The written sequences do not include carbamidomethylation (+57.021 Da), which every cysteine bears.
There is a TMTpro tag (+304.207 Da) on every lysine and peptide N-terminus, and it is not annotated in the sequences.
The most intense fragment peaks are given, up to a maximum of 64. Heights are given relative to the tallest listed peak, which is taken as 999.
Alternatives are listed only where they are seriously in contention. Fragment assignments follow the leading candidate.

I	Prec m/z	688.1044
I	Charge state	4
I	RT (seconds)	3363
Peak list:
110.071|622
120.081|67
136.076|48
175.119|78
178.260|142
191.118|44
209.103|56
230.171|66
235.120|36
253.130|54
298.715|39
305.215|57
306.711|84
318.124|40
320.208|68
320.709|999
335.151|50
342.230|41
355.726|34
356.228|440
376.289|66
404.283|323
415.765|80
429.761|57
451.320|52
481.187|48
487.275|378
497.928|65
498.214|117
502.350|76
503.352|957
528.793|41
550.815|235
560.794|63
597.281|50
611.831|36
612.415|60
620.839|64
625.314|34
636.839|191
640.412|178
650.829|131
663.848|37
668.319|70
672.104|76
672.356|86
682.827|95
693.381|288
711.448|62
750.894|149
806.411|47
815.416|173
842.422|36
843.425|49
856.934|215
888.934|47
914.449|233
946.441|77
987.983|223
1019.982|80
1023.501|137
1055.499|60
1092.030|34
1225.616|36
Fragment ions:
175.119	y1 +R
335.151	y2 +C
498.214	y3 +Y
597.281	y4 +V
668.319	y5 +A
550.815	y6²⁺ +K
636.839	y8²⁺ +GD
693.381	y9²⁺ +L
750.894	y10²⁺ +D
815.416	y11²⁺ +E
888.934	y12²⁺ +M(ox)
946.441	y13²⁺ +D
1019.982	y14²⁺ +F
1055.499	y15²⁺ +A
404.283	b1 +V
503.352	b2 +V
640.412	b3 +H
320.709	b3²⁺
711.448	b4 +A
356.228	b4²⁺
429.761	b5²⁺ +F
487.275	b6²⁺ +D
560.794	b7²⁺ +M(ox)
625.314	b8²⁺ +E
682.827	b9²⁺ +D
318.124	y2-NH3
481.187	y3-NH3
806.411	y11-H2O²⁺
856.934	y12-CH4SO²⁺
914.449	y13-CH4SO²⁺
987.983	y14-CH4SO²⁺
1023.501	y15-CH4SO²⁺
376.289	a1
612.415	a3
672.104	precursor-CH4SO⁴⁺
209.103	internal-HA
110.071	immonium H
120.081	immonium F
136.076	immonium Y
305.215	tag ion
672.356	precursor-CH4SO⁴⁺ isotope
Match: VVHAFDM(ox)EDLGDKAVYCR
Match probability: 99%
Molecular formula: C108[13C]14H191N27[15N]4O36S2 | Calculated monoisotopic mass: 2748.3861 Da | Share of listed intensity explained: 84% | Bond coverage: 16 of 17 | Protein: CDGSH iron-sulfur domain-containing protein 1 (Cisd1, Q91WS0) | Taxon: Mus musculus | Stretches of unproven order: G11-D12

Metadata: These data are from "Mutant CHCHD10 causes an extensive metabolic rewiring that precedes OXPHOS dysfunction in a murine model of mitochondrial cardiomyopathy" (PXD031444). The analysed material came from Mus musculus. The peptides result from digestion with trypsin. Data were collected with HCD fragmentation on Orbitrap Fusion Lumos.